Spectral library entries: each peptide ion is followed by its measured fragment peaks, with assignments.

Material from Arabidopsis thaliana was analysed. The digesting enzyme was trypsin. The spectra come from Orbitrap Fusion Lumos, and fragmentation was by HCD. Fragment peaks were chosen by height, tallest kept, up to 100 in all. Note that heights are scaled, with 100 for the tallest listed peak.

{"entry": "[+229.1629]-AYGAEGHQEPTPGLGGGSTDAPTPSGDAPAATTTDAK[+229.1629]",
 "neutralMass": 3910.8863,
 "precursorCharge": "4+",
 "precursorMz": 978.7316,
 "peak_list": {"178.313": 100, "1104.611": [97, "y9"], "447.314": [80, "y2"], "1172.555": [76, "b9"], "1056.498": [63, "b20++"], "900.502": 61, "586.782": [59, "b9++"], "865.486": [53, "y6"], "663.390": [47, "y4"], "562.342": [45, "y3"], "1092.018": [43, "b21++"], "764.438": [41, "y5"], "1370.653": [41, "b11"], "357.142": [40, "int(PSGD)"], "376.277": [35, "y1"], "1043.512": [35, "b8"], "685.832": [32, "b11++"], "1957.866": 31, "936.523": [31, "y7"], "240.135": [28, "int(APA)"], "676.828": [27, "b11-H2O++"], "230.171": [27, "whole tag"], "169.097": [26, "int(AP)"], "915.455": [24, "b7"], "762.871": [24, "b13++"], "742.339": 23, "552.810": [22, "y9++"], "778.397": [20, "b6"], "428.179": [20, "int(PSGDA)"], "522.261": [19, "b8++"], "1352.650": [18, "b11-H2O"], "1007.552": [18, "y8"], "1191.064": [18, "b23++"], "1086.596": [17, "y9-H2O"], "721.376": [16, "b5"], "1369.635": [16, "b27++ iso1"], "819.413": [16, "b14++"], "848.424": 16, "450.754": 16, "587.373": 15, "674.407": 15, "805.415": 14, "1144.563": [13, "a9"], "876.436": [12, "b16++"], "1011.479": 12, "185.092": [12, "int(PS)"], "301.208": [12, "b1"], "400.185": 12, "1175.650": [11, "y10"], "323.172": 11, "555.244": [11, "int(PTPSGD)"], "1959.180": 11, "1177.574": 11, "626.277": 11, "1047.491": [11, "b20-H2O++"], "141.103": [10, "int(AP-CO)"], "544.308": [10, "y9-H2O++ iso1"], "543.804": [10, "y9-H2O++"], "1191.583": 10, "993.465": 10, "1034.518": 10, "948.960": 9, "199.108": [9, "int(PT)"], "724.331": 9, "917.446": 9, "887.459": [9, "a7"], "935.459": 9, "939.948": [8, "b18-NH3++"], "1956.711": 8, "596.272": 8, "1182.560": [8, "b23-NH3++"], "1169.069": 8, "592.334": [8, "b4"], "671.835": 8, "1369.132": [8, "b27++"], "1802.982": 8, "786.365": 8, "766.394": [7, "y14++"], "1220.587": 7, "446.312": 7, "803.450": 7, "458.233": [7, "b7++"], "311.137": 7, "850.350": 7, "667.302": 7, "1162.999": 6, "559.330": 6, "372.692": 6, "313.115": 6, "645.808": 6, "561.340": 6, "410.170": 6, "540.628": 6, "400.491": 5, "182.603": 5, "244.093": [5, "int(GDA)"], "160.381": 5, "152.639": 5, "139.328": 5, "119.465": 4}}
Estimated probability: 99%

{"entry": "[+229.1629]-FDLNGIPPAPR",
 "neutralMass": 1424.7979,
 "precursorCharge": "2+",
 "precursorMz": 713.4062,
 "peak_list": {"230.170": [100, "whole tag"], "889.494": [89, "b6"], "776.412": [85, "b5"], "610.410": 74, "537.313": [72, "y5"], "1269.676": 61, "934.542": [60, "y9"], "178.306": 59, "1268.682": 59, "178.316": 58, "492.264": [56, "b2"], "520.286": [44, "y5-NH3"], "861.498": [42, "a6"], "1049.573": [38, "y10"], "582.416": 36, "376.275": 36, "1267.690": 33, "255.144": [26, "y2-NH3"], "704.894": [25, "precursor-NH3++"], "343.254": 24, "1196.636": 24, "515.301": 22, "821.463": [20, "y8"], "400.275": 20, "266.149": [20, "int(PPA)"], "707.415": [19, "y7"], "477.280": 19, "1266.718": 18, "1005.442": 17, "704.403": [17, "precursor-H2O++"], "175.119": [17, "y1"], "1082.611": 16, "377.238": [14, "b1"], "315.259": 14, "828.500": 13, "910.560": 13, "719.393": [12, "b4"], "789.369": 12, "272.172": [11, "y2"], "433.295": 11, "810.487": 10, "1195.696": 10, "605.349": [10, "b3"], "329.238": 10, "691.395": [10, "a4"], "1081.612": 10, "301.243": 9, "440.261": [9, "y4"], "349.243": [9, "a1"], "248.181": 9, "614.372": 8, "155.081": 8, "304.162": 7, "1430.659": 7, "926.476": 7, "176.160": 7, "1251.666": 7, "392.193": 7, "764.368": 6, "586.503": 6, "721.406": 6, "1124.118": 6, "482.268": 6, "919.551": 6, "199.564": 6, "791.487": 6, "120.081": [6, "immonium F"], "215.137": 6, "410.201": 6, "282.145": 6, "491.304": 6, "690.923": 6, "230.158": 5, "186.152": 5, "112.087": [5, "immonium R-NH3"], "188.159": 5, "173.149": 5, "110.071": 5, "195.612": 4, "136.075": 4, "154.316": 4}}
Estimated probability: 99%

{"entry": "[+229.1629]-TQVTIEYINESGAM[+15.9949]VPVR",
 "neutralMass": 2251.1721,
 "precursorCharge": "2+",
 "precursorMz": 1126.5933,
 "peak_list": {"1094.596": [100, "precursor-CH4SO++"], "148.647": 38, "178.306": 33, "178.316": 21, "148.656": 19, "459.278": [17, "b2"], "659.394": [16, "b4"], "148.637": 16, "148.628": 16, "230.171": [15, "whole tag"], "1630.835": [15, "y15-CH4SO"], "148.664": 15, "558.344": [14, "b3"], "1416.708": [11, "y13-CH4SO"], "901.522": [11, "b6"], "1177.662": [11, "b8"], "331.219": [9, "b1"], "148.620": 9, "1631.871": 9, "1287.667": [9, "y12-CH4SO"], "148.613": 9, "371.239": [8, "y3"], "1011.522": [8, "y10-CH4SO"], "1064.582": [8, "b7"], "211.034": 8, "857.480": 8, "772.477": [8, "b5"], "148.673": 8, "1169.458": 7, "1992.076": 6, "354.214": [6, "y3-NH3"], "288.916": 6, "544.592": 6, "1085.596": 6, "392.314": 6, "1119.586": 6, "319.948": 6, "345.225": 6, "148.681": 5, "231.574": 5, "132.988": 5, "174.201": 5, "306.068": 5, "294.807": 5, "118.972": 4, "146.182": 4, "122.074": 4, "139.595": 4, "132.120": 4, "131.205": 4}}
Estimated probability: 99%